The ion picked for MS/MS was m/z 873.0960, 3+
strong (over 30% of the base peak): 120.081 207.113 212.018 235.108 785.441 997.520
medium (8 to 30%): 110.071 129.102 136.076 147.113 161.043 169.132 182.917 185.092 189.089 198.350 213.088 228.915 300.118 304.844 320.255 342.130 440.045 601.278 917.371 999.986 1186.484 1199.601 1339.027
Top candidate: SFLGTNGVHTEAGFTTPDPDEALLK
Reliability: low
Precursor neutral mass: 2616.266 Da
Fragment assignments:
147.113  y1
785.441  y7
997.520  y9
235.108  b2
129.102  y1-18
207.113  a2
185.092  int(PD-28)
213.088  int(PD)
342.130  int(PDE)
110.071  H immonium
120.081  F immonium

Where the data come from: Organism of origin: Bacillus subtilis subsp. subtilis str. 168. The sample: strain: 168. Proteolysis was carried out with trypsin. Measured on Q Exactive.